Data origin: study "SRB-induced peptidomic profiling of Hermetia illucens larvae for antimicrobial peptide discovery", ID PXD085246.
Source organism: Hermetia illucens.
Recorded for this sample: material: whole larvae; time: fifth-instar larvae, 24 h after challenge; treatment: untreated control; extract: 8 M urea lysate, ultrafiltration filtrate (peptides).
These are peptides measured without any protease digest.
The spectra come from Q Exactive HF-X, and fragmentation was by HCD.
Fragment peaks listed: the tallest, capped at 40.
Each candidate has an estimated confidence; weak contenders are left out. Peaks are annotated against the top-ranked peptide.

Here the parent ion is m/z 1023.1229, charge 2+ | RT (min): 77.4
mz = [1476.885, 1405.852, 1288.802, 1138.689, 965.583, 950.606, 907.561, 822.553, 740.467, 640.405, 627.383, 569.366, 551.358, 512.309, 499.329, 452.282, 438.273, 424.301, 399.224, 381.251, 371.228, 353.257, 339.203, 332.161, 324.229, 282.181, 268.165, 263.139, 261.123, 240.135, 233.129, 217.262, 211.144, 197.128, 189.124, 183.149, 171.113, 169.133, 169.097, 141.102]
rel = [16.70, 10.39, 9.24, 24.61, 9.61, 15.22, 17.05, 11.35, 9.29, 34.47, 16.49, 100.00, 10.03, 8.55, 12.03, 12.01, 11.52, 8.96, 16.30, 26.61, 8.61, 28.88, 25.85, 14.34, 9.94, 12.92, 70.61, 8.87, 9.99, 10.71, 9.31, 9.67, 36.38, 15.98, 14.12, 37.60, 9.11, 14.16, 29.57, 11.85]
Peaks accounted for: y2-H2O 171.113, y2 189.124, int(APA) 240.135, int(PAV) 268.165, int(APL) 282.181, int(PII) 324.229, int(IGAP) 339.203, a4 371.228, int(VAPL) 381.251, b4 399.224, int(PLGLG) 438.273, b5 512.309, y6 569.366, b6 640.405, y10 907.561, b12 1138.689, b15 1405.852, b16 1476.885
Best candidate: STPIIKSGLIGAPAVAPLGLGL [weak]; else STPIIKSGIIGAPAVAPLGLGL [weak]
Neutral mass: 2044.231 Da